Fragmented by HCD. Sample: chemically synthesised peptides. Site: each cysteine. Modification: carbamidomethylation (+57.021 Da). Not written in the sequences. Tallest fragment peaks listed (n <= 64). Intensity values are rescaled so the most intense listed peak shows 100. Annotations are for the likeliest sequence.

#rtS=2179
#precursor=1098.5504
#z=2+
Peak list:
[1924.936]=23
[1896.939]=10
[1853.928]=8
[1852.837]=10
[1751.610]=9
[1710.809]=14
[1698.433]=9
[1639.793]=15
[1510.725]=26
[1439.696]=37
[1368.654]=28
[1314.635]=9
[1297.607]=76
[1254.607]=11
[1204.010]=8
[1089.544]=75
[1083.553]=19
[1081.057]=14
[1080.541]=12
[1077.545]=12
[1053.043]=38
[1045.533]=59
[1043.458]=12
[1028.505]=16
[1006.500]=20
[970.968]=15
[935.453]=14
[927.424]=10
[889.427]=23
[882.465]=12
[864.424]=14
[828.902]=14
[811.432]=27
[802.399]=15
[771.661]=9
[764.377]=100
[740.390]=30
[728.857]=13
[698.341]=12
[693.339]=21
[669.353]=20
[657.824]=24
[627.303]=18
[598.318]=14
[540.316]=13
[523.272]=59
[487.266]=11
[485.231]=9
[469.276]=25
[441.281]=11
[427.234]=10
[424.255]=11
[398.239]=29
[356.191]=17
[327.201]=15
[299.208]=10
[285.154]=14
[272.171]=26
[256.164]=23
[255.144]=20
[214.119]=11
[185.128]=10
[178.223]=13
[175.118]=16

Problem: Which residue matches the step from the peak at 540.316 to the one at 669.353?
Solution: A residue mass of 129.043, that of glutamate (E), matches the observed gap of 129.037.

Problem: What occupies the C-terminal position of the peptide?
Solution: Arginine (R).

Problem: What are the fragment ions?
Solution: y1 at 175.118 | y2 at 272.171 | y6 at 802.399 | y7 at 889.427 | y8 at 1045.533 | y11 at 1314.635 | y11++ at 657.824 | y12++ at 693.339 | y13++ at 728.857 | y14++ at 764.377 | y15++ at 828.902 | y16++ at 864.424 | y18++ at 935.453 | y19++ at 970.968 | y20++ at 1006.500 | b2 at 185.128 | b3 at 256.164 | b4 at 327.201 | b5 at 398.239 | b6 at 469.276 | b7 at 540.316 | b8 at 669.353 | b9 at 740.390 | b10 at 811.432 | b11 at 882.465 | b20 at 1924.936 | y2-NH3 at 255.144 | y8-NH3 at 1028.505 | y11-NH3 at 1297.607 | y12-NH3 at 1368.654 | y13-NH3 at 1439.696 | y14-NH3 at 1510.725 | y16-NH3 at 1710.809 | a4 at 299.208 | a6 at 441.281 | a20 at 1896.939 | parent-H2O++ at 1089.544 | int. AAA at 214.119 | int. AAAA at 285.154

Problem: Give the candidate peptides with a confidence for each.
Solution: LAAAAAAEAAAPGDRSLCWAPR
Posterior probability: 99%
Also possible: none in contention

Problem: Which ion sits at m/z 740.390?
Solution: The signal at m/z 740.390 corresponds to b9, namely the first 9 residues (LAAAAAAEA), charge 1+.

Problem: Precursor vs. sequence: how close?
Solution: Theoretical m/z = 1098.5526, thus error = -2.0 ppm.

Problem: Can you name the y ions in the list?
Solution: y1, y2, y6, y7, y8, y11, y12, y13, y14, y15, y16, y18, y19 and y20.

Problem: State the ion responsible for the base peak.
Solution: m/z 764.377 = y14++; the last 14 residues (AAAPGDRSLCWAPR), charge 2+.